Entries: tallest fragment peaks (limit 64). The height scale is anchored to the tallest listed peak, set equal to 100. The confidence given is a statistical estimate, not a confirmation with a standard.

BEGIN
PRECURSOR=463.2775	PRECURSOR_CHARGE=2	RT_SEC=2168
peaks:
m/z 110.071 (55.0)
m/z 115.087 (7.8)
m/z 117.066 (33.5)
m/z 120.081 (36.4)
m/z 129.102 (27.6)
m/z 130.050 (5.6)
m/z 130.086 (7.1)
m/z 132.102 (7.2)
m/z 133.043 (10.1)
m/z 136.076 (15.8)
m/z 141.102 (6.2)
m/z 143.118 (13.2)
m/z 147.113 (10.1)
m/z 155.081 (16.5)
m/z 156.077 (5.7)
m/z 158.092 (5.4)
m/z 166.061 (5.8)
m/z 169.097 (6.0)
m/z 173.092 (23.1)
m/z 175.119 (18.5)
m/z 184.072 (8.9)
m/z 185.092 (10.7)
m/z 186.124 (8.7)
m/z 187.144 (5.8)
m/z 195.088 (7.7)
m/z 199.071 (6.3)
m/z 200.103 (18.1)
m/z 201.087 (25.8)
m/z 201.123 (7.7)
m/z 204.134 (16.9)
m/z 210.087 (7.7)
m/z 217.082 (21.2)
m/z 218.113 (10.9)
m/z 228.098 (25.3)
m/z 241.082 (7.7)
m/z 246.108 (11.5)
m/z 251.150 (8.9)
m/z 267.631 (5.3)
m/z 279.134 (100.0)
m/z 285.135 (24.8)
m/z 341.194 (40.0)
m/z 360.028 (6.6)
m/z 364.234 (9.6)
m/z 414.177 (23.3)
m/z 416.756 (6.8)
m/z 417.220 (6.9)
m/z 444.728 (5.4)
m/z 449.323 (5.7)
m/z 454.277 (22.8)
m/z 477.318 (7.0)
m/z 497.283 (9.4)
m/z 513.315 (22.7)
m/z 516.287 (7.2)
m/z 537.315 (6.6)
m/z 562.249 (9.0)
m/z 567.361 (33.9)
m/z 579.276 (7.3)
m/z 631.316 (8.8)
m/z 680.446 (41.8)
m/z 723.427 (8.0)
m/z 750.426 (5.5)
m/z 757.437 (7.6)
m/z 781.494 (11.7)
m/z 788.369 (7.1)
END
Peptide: [Carbamidomethyl]-TSLLLHGK 70% / another sequence or form 30%
Fragment matches: immonium H = 110.071; y6+ = 680.446; y3+ = 341.194; y5+ = 567.361; y1-H2O+ = 129.102; b2-H2O+ = 228.098; y4+ = 454.277; y2+ = 204.134; b2+ = 246.108; a2+ = 218.113; y1+ = 147.113; int LLH = 364.234; y2-H2O+ = 186.124; y1-NH3+ = 130.086; int LLLH = 477.318

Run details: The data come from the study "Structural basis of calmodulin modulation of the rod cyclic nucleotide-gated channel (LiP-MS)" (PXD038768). The material is from Bos taurus. Conditions of this sample: material: rod outer segment membranes. The digest was prepared with trypsin. Precursors were fragmented using HCD; instrument: Orbitrap Exploris 480.